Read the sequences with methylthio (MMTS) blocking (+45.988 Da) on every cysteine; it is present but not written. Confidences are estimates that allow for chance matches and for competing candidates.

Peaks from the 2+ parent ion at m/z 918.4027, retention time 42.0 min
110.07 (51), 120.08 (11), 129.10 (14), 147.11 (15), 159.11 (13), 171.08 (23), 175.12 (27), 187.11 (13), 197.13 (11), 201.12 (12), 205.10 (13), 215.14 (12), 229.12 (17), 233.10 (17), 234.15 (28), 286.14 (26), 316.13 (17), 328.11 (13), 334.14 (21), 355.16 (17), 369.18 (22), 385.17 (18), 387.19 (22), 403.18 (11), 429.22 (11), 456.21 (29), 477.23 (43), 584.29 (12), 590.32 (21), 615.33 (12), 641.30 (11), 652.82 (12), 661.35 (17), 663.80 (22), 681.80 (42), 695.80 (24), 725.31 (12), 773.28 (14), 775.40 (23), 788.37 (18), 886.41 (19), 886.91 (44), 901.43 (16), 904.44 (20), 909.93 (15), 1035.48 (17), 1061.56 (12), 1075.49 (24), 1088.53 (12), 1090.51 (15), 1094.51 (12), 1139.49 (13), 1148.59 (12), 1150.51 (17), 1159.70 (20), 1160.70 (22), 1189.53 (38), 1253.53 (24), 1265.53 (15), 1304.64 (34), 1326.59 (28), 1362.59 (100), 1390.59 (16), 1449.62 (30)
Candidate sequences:
1) GDLTSPDDMENAINESK | confident
Monoisotopic mass: 1834.7891 Da
Intensity explained: 39%
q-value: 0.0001
Species: Saccharomyces cerevisiae
Observed mass: 1834.791 Da
Order not fixed by the main ion series: G1-L3, N14-E15
Peak assignments:
* 1362.59 = y12
* 477.23 = y4
* 681.80 = y12^2+
* 1449.62 = y13
* 456.21 = b5-H2O
* 234.15 = y2
* 286.14 = b3
* 775.40 = y7
* 369.18 = b4-H2O
* 387.19 = b4
* 590.32 = y5
* 904.44 = y8
* 1150.51 = y10
* 661.35 = y6
* 1035.48 = y9
* 147.11 = y1
* 1265.53 = y11
* 129.10 = y1-H2O
* 328.11 = int(PDD)
* 725.31 = y13^2+

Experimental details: Origin (species): Saccharomyces cerevisiae. Conditions of this sample: material: mitochondria; method: Orbitrap Exploris 480, DDA positive mode. The proteins had been digested by trypsin.